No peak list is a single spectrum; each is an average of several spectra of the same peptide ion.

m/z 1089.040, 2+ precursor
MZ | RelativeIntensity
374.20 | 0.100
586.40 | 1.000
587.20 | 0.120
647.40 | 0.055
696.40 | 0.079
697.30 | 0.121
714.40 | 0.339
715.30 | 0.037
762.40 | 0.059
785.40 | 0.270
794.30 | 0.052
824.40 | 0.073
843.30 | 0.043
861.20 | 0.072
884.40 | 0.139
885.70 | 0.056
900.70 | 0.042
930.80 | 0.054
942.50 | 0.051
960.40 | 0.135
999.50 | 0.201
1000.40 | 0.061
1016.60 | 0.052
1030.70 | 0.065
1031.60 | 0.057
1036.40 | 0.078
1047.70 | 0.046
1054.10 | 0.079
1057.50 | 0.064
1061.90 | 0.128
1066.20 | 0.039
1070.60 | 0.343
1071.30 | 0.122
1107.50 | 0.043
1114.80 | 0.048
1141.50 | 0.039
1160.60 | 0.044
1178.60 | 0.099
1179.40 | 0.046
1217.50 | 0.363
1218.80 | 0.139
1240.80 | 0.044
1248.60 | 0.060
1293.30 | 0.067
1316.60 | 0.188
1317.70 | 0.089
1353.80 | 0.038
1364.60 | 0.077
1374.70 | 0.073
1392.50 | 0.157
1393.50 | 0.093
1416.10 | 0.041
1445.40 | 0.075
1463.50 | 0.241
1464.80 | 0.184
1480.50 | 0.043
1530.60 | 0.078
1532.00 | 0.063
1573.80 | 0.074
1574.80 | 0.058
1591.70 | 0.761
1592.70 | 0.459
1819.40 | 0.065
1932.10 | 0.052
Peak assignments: y3 +QAR (374.20); y5 +PD (586.40); y6 +Q (714.40); y7 +A (785.40); y8 +V (884.40); y9 +D (999.50); y10 +A (1070.60); y11 +F (1217.50); y12 +V (1316.60); y14 +DV (1530.60); b6 (647.40); b7 +D (762.40); b8 +V (861.20); b9 +V (960.40); b10 +F (1107.50); b11 +A (1178.60); b13 +DV (1392.50); b14 +A (1463.50); b15 +Q (1591.70); b18 +PDQ (1932.10); y6-H2O (696.40); y6-NH3 (697.30); b8-H2O (843.30); b9-H2O (942.50); b11-H2O (1160.60); b13-H2O (1374.70); b15-H2O (1573.80); a13 (1364.60); y6 isotope (715.30); y9 isotope (1000.40); b11 isotope (1179.40); y12 isotope (1317.70); b13 isotope (1393.50); b15 isotope (1592.70)
Proposed sequence: MLVGM(ox)VDVVFADVAQPDQAR
Posterior probability: 70%
Alternatives: M(ox)LVGMVDVVFADVAQPDQAR (prob. 25%)
Source protein: rRNA 2'-O-methyltransferase fibrillarin (fib1, P35551) | Position in protein: 213-232 | Species: Schizosaccharomyces pombe

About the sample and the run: This sample is of Schizosaccharomyces pombe origin. Fragmentation | CID. The fragment scans are low resolution (about ±0.5 m/z).